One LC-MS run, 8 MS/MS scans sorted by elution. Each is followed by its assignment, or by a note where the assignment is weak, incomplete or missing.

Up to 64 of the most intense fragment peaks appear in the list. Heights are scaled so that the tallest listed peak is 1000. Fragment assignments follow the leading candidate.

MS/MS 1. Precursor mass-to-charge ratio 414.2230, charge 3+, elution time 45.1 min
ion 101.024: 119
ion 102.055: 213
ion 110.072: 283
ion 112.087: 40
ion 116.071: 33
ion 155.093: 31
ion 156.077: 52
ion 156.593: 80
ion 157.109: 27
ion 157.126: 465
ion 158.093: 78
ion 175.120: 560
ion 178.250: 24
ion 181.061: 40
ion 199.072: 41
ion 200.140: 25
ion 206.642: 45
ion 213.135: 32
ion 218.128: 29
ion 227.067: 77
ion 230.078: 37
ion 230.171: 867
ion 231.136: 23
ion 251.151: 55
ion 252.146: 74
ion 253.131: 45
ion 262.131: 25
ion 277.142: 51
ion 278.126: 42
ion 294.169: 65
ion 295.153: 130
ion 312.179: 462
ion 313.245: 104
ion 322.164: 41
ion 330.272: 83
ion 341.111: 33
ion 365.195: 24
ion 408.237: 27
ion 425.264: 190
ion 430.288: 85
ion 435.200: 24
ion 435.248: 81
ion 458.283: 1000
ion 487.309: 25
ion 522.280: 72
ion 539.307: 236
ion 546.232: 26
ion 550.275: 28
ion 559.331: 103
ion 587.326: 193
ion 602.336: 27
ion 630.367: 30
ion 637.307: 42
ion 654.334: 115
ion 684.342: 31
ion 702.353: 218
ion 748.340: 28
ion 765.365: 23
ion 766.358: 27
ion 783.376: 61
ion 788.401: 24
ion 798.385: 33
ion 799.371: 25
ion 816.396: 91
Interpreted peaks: 175.120 -> y1; 312.179 -> y2; 156.593 -> y2^2+; 425.264 -> y3; 213.135 -> y3^2+; 539.307 -> y4; 654.334 -> y5; 783.376 -> y6; 458.283 -> b1; 587.326 -> b2; 294.169 -> b2^2+; 702.353 -> b3; 816.396 -> b4; 157.109 -> y1-H2O; 158.093 -> y1-NH3; 295.153 -> y2-NH3; 408.237 -> y3-NH3; 522.280 -> y4-NH3; 637.307 -> y5-NH3; 765.365 -> y6-H2O; 766.358 -> y6-NH3; 684.342 -> b3-H2O; 798.385 -> b4-H2O; 799.371 -> b4-NH3; 430.288 -> a1; 559.331 -> a2; 788.401 -> a4; 230.078 -> DN internal; 251.151 -> LH internal; 365.195 -> NLH internal; 102.055 -> E immonium; 110.072 -> H immonium; 112.087 -> R-NH3 immonium; 230.171 -> intact tag
Candidate: [+229.1629]-K[+100.0160]EDNLHR
Certainty: strong, 90%
Source protein: Ribonuclease Y (rny, Q24W62)
Species: Desulfitobacterium hafniense

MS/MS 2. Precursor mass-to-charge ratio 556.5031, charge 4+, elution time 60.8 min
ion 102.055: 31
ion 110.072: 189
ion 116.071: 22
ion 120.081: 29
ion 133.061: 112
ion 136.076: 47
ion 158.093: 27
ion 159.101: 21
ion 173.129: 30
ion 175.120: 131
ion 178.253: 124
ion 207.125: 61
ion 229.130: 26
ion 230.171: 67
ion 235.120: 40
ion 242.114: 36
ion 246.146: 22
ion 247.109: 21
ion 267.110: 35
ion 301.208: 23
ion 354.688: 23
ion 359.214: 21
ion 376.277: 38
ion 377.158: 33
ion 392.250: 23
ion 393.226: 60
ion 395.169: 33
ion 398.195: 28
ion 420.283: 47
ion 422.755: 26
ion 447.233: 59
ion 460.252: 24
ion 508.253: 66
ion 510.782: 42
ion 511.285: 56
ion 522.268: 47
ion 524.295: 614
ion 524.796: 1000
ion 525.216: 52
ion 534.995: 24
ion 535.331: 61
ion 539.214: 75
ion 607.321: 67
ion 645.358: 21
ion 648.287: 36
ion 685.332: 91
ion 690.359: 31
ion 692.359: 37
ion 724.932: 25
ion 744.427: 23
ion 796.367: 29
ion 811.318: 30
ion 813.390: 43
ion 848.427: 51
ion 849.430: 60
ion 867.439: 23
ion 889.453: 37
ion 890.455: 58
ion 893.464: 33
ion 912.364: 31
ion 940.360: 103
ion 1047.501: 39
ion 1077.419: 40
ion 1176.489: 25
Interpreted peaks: 175.120 -> y1; 393.226 -> y3; 522.268 -> y4; 685.332 -> y5; 813.390 -> y6; 1047.501 -> y8; 359.214 -> b1; 648.287 -> b3; 811.318 -> b4; 940.360 -> b5; 1077.419 -> b6; 539.214 -> b6^2+; 1176.489 -> b7; 158.093 -> y1-NH3; 229.130 -> y2-NH3; 796.367 -> y6-NH3; 398.195 -> y6-H2O^2+; 912.364 -> a5; 102.055 -> E immonium; 110.072 -> H immonium; 120.081 -> F immonium; 136.076 -> Y immonium; 230.171 -> intact tag
Candidate: [+229.1629]-EC[+57.0215]EM[+31.9898]EHVPHQYEFAR
Certainty: strong, 90%
Source protein: Glutamine--tRNA ligase (glnS, B8G0E0)
Species: Desulfitobacterium hafniense

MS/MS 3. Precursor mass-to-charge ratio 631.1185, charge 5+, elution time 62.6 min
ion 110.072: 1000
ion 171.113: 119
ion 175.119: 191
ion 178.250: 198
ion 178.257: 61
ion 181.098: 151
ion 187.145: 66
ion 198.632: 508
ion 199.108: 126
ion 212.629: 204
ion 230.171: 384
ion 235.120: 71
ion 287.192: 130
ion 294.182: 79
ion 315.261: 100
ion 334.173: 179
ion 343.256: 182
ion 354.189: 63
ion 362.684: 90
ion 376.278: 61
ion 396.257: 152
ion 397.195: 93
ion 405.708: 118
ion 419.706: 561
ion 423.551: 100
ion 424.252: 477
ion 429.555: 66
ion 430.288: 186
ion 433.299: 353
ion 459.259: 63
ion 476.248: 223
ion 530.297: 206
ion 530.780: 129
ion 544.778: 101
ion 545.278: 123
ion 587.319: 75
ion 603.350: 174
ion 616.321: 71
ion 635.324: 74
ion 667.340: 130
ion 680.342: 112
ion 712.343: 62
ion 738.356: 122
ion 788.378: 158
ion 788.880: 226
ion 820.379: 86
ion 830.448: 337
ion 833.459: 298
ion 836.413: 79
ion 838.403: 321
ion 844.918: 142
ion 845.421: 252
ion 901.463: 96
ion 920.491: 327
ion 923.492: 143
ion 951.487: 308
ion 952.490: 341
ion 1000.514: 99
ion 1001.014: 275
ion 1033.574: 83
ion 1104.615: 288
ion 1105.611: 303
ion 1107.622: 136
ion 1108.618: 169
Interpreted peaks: 175.119 -> y1; 712.343 -> y9^2+; 820.379 -> y11^2+; 287.192 -> b1; 424.252 -> b2; 212.629 -> b2^2+; 667.340 -> b5; 334.173 -> b5^2+; 362.684 -> b6^2+; 838.403 -> b7; 419.706 -> b7^2+; 951.487 -> b8; 476.248 -> b8^2+; 544.778 -> b9^2+; 429.555 -> b11^3+; 680.342 -> y9-CH4SO^2+; 788.378 -> y11-CH4SO^2+; 396.257 -> a2; 923.492 -> a8; 110.072 -> H immonium; 230.171 -> intact tag; 545.278 -> b9^2+ isotope; 788.880 -> y11-CH4SO^2+ isotope; 952.490 -> b8 isotope
Candidate: [+229.1629]-GHAGDGNLHPTILTDENNK[+229.1629]EEM[+15.9949]ER
Certainty: strong, 90%
Source protein: FAD linked oxidase domain protein (Dhaf_4518, B8FWM1)
Species: Desulfitobacterium hafniense

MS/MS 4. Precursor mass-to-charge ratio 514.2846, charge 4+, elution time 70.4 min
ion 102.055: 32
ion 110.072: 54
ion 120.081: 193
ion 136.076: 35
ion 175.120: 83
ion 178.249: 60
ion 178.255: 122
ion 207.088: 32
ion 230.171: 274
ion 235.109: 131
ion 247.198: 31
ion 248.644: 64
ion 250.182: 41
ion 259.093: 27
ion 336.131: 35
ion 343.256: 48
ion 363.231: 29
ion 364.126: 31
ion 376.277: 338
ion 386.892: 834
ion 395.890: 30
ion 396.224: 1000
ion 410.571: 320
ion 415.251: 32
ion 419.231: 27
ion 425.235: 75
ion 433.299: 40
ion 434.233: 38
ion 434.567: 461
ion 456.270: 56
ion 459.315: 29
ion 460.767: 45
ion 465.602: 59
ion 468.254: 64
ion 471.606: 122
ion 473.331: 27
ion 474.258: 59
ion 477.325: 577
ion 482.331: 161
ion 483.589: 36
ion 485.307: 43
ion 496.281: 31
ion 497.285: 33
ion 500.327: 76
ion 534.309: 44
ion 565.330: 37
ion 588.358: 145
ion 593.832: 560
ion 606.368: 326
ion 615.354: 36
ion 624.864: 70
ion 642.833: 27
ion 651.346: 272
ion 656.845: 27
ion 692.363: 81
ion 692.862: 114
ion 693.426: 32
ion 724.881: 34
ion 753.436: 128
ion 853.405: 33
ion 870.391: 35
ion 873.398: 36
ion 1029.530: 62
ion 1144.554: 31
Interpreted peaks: 376.277 -> y1; 477.325 -> y2; 606.368 -> y3; 753.436 -> y4; 343.256 -> b1; 250.182 -> b2^2+; 593.832 -> b8^2+; 396.224 -> b8^3+; 651.346 -> b9^2+; 434.567 -> b9^3+; 724.881 -> b10^2+; 483.589 -> b10^3+; 459.315 -> y2-H2O; 588.358 -> y3-H2O; 482.331 -> b2-NH3; 693.426 -> b4-NH3; 642.833 -> b9-NH3^2+; 364.126 -> ED[-18.0106]H internal; 102.055 -> E immonium; 110.072 -> H immonium; 120.081 -> F immonium; 230.171 -> intact tag
Candidate: [+229.1629]-LRPNIED[-18.0106]HDFETK[+229.1629]
Certainty: weak, 40%
Competing matches: [+229.1629]-LRPNIEDHD[-18.0106]FETK[+229.1629] [very weak, 20%]; [+229.1629]-LRPNIE[-18.0106]DHDFETK[+229.1629] [very weak, 20%]; anything else [very weak, 20%]

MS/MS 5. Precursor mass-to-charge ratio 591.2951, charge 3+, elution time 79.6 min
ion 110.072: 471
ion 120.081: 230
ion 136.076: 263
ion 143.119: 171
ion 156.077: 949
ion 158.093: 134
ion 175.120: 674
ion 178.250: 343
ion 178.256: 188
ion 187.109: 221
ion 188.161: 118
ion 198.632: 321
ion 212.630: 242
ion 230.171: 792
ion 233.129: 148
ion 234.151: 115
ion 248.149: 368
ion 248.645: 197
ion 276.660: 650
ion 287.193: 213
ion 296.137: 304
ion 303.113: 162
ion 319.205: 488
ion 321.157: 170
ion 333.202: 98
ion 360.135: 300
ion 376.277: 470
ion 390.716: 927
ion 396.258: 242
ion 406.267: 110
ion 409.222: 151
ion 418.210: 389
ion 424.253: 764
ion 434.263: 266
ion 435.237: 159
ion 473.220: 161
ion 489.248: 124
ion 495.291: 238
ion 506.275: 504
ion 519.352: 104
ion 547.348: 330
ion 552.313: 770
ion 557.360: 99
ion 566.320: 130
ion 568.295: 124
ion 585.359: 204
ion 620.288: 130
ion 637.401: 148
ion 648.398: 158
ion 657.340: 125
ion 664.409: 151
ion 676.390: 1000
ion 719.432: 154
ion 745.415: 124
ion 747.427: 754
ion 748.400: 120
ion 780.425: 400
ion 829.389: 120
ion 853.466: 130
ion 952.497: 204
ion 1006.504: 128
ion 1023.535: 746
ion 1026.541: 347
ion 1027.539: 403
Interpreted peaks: 156.077 -> y1; 303.113 -> y2; 360.135 -> y3; 473.220 -> y4; 620.288 -> y5; 287.193 -> b1; 424.253 -> b2; 212.630 -> b2^2+; 495.291 -> b3; 248.149 -> b3^2+; 552.313 -> b4; 276.660 -> b4^2+; 333.202 -> b5^2+; 780.425 -> b6; 390.716 -> b6^2+; 296.137 -> y3-CH4SO; 409.222 -> y4-CH4SO; 657.340 -> y6-CH4SO; 829.389 -> y8-CH4SO; 396.258 -> a2; 110.072 -> H immonium; 120.081 -> F immonium; 230.171 -> intact tag
Candidate: [+229.1629]-GHAGIDVGDTFIGM[+15.9949]H
Certainty: very strong, 99%
Source protein: UPF0340 protein Dhaf_4827 (Dhaf_4827, B8FZ70)
Species: Desulfitobacterium hafniense

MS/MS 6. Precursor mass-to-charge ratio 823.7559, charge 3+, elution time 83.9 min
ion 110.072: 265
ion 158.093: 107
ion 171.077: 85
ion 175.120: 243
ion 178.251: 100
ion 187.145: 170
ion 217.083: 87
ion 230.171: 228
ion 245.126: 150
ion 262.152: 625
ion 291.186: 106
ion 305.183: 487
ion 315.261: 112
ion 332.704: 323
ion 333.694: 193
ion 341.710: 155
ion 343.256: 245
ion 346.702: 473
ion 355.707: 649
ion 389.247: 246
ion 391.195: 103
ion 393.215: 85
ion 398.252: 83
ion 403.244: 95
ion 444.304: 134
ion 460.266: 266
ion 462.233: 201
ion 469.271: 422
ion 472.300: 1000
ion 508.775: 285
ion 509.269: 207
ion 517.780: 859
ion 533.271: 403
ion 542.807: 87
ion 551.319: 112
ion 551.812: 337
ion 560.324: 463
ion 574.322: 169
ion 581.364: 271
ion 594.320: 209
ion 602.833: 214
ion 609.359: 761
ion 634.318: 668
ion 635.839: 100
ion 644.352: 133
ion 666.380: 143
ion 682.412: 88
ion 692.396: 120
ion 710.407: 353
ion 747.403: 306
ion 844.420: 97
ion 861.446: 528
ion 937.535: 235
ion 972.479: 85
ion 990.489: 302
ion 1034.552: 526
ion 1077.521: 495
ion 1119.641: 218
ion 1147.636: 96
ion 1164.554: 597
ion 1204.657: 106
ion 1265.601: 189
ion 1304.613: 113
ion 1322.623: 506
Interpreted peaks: 175.120 -> y1; 262.152 -> y2; 391.195 -> y3; 462.233 -> y4; 533.271 -> y5; 634.318 -> y6; 747.403 -> y7; 861.446 -> y8; 990.489 -> y9; 1077.521 -> y10; 1164.554 -> y11; 1265.601 -> y12; 1322.623 -> y13; 343.256 -> b1; 472.300 -> b2; 609.359 -> b3; 305.183 -> b3^2+; 710.407 -> b4; 355.707 -> b4^2+; 937.535 -> b6; 469.271 -> b6^2+; 1034.552 -> b7; 517.780 -> b7^2+; 1147.636 -> b8; 574.322 -> b8^2+; 1204.657 -> b9; 602.833 -> b9^2+; 158.093 -> y1-NH3; 245.126 -> y2-NH3; 844.420 -> y8-NH3; 972.479 -> y9-H2O; 1304.613 -> y13-H2O; 692.396 -> b4-H2O; 346.702 -> b4-H2O^2+; 403.244 -> b5-H2O^2+; 460.266 -> b6-H2O^2+; 508.775 -> b7-H2O^2+; 509.269 -> b7-NH3^2+; 594.320 -> b9-NH3^2+; 644.352 -> b10-H2O^2+; 315.261 -> a1; 444.304 -> a2; 581.364 -> a3; 682.412 -> a4; 1119.641 -> a8; 217.083 -> SE internal; 110.072 -> H immonium; 230.171 -> intact tag
Candidate: [+229.1629]-LEHTINN[-17.0265]LGTSSENLTAAESR
Certainty: moderate, 75%
Competing matches: anything else [very weak, 25%]

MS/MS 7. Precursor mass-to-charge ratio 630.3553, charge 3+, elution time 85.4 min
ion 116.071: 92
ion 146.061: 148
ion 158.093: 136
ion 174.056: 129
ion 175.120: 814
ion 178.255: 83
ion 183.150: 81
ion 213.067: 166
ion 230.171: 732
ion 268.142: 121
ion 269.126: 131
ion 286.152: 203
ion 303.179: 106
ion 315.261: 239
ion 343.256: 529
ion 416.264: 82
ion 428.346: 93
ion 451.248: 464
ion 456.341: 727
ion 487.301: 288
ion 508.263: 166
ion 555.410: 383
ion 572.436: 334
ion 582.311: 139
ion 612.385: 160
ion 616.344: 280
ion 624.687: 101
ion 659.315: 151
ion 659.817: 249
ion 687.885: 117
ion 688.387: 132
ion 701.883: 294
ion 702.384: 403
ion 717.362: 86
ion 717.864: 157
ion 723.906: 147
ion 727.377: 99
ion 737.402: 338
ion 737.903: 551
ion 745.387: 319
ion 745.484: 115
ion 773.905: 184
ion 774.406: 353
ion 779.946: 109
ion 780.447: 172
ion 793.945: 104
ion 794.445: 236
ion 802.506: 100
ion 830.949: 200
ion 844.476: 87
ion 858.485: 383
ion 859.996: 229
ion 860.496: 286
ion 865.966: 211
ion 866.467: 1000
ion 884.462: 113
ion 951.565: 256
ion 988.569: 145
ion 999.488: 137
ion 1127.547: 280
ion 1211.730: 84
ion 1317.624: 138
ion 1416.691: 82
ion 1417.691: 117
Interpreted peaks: 175.120 -> y1; 303.179 -> y2; 416.264 -> y3; 487.301 -> y4; 616.344 -> y5; 745.387 -> y6; 451.248 -> y7^2+; 717.362 -> y12^2+; 773.905 -> y13^2+; 343.256 -> b1; 456.341 -> b2; 555.410 -> b3; 745.484 -> b4; 802.506 -> b5; 988.569 -> b7; 701.883 -> b10^2+; 737.402 -> b11^2+; 793.945 -> b12^2+; 158.093 -> y1-NH3; 286.152 -> y2-NH3; 727.377 -> y6-H2O; 884.462 -> y7-NH3; 999.488 -> y8-NH3; 1127.547 -> y10-NH3; 1317.624 -> y11-NH3; 659.315 -> y11-NH3^2+; 1416.691 -> y12-NH3; 315.261 -> a1; 428.346 -> a2; 230.171 -> intact tag; 702.384 -> b10^2+ isotope; 737.903 -> b11^2+ isotope; 1417.691 -> y12-NH3 isotope
Candidate: [+229.1629]-LIVW[+3.9949]GADREEAIQR
Certainty: strong, 90%
Source protein: Biotin carboxylase (Dhaf_3507, B8FQ64)
Species: Desulfitobacterium hafniense

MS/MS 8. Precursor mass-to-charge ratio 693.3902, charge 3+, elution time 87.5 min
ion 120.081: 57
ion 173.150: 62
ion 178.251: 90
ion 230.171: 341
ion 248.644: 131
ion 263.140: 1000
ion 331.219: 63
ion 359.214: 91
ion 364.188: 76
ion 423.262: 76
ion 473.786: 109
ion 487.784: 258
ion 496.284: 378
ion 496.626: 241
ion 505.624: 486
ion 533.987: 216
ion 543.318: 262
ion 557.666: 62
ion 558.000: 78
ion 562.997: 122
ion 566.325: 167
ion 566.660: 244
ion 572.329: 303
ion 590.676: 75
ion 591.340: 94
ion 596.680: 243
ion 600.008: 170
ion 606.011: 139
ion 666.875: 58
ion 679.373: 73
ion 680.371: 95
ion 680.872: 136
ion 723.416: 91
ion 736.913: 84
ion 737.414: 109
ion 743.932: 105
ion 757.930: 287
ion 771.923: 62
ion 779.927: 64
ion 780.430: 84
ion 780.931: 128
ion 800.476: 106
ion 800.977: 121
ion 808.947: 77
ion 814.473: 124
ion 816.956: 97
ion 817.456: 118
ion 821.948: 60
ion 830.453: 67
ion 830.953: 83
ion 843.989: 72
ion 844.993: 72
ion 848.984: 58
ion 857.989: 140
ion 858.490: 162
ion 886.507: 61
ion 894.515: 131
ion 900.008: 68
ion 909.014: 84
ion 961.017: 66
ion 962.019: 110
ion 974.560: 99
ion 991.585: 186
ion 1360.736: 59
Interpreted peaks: 473.786 -> y6^2+; 566.325 -> y8-NH3^2+; 230.171 -> intact tag
Candidate: [+229.1629]-M[+15.9949]SGHLASTTETQVIK[+229.1629] picked at isotope +1
Certainty: weak, 45%
Competing matches: [+229.1629]-PELTTSIARMVSTRMR [very weak, 10%]; anything else [weak, 45%]

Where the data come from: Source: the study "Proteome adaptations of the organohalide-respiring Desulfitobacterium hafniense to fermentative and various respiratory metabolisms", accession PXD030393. Species sampled: Desulfitobacterium hafniense DCB-2. Cleaved with trypsin. Acquisition details: instrument Orbitrap Fusion Lumos, fragmentation HCD.